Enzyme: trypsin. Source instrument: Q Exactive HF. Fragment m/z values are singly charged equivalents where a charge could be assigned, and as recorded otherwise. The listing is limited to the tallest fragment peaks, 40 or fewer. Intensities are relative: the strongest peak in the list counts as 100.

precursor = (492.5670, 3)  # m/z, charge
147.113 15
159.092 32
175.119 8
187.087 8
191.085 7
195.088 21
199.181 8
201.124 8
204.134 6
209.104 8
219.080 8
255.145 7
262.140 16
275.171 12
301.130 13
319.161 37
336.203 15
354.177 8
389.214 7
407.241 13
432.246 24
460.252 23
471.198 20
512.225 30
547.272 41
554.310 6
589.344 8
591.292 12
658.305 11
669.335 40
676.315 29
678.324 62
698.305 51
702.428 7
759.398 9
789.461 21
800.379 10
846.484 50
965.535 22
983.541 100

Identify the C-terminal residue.
Lysine (K)

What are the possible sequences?
VVHAFDMEDLGDK
Confidence in the match: very high, 99%

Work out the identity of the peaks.
m/z 147.113: y1
m/z 262.140: y2
m/z 319.161: y3
m/z 336.203: b3
m/z 407.241: b4
m/z 432.246: y4
m/z 471.198: HAFD internal
m/z 547.272: y5
m/z 554.310: b5
m/z 658.305: y6-H2O
m/z 669.335: b6
m/z 676.315: y6
m/z 800.379: b7

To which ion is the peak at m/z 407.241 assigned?
At m/z 407.241: b4, corresponding to the first 4 residues (VVHA), charge 1+.

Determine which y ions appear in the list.
y1, y2, y3, y4, y5 and y6.

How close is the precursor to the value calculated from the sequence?
Expected m/z 492.5660; deviation +2.0 ppm.

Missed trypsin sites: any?
None present.